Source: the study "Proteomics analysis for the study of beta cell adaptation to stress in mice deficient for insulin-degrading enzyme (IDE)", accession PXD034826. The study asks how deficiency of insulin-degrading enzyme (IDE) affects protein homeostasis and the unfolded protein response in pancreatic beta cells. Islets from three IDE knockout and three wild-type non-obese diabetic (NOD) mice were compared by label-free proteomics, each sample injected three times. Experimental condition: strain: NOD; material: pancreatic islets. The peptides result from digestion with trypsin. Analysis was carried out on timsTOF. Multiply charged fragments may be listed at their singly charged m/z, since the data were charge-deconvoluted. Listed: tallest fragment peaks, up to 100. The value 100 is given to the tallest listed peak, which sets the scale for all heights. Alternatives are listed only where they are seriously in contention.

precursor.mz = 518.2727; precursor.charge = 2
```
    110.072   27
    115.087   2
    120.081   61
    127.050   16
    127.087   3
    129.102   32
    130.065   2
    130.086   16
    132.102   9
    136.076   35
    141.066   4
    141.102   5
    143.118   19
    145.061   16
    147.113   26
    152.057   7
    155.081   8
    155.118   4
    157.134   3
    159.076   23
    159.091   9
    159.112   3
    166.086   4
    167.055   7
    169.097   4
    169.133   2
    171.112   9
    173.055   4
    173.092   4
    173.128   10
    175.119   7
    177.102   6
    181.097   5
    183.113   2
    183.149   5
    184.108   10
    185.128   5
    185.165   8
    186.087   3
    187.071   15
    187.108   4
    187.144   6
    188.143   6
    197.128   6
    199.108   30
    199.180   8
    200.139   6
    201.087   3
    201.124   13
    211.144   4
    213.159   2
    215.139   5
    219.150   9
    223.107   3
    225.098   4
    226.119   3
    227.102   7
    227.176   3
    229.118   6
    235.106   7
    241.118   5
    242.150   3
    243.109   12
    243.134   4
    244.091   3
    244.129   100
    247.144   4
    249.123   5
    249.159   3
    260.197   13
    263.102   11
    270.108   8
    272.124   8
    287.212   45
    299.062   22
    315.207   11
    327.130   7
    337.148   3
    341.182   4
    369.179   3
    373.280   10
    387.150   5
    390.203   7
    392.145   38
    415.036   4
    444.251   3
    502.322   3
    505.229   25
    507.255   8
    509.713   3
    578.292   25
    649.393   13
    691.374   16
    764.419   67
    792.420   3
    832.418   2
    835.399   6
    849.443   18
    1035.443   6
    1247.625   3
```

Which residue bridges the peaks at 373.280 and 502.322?
The interval measures 129.042 and matches glutamate (E), residue mass 129.043.

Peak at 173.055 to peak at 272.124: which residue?
A residue mass of 99.068, that of valine (V), matches the observed gap of 99.069.

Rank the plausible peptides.
1. (cam)-DVDFELIK: 85%
2. anything else: 15%

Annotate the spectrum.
{"Imm-F": 120.081, "y(1)-H2O": 129.102, "y(1)-NH3": 130.086, "a(1)": 145.061, "y(1)": 147.113, "b(1)": 173.055, "a(2)": 244.129, "y(2)": 260.197, "b(2)": 272.124, "y(3)": 373.280, "b(3)": 387.150, "internal FEL": 390.203, "internal DFE": 392.145, "y(4)": 502.322, "internal DFEL": 505.229, "y(5)": 649.393, "y(6)": 764.419}

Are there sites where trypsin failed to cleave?
No missed sites.

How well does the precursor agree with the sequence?
The calculated m/z comes out at 518.2715, for an error of +2.3 ppm.

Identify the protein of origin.
T-complex protein 1 subunit epsilon (Cct5, P80316), residues 203 to 210.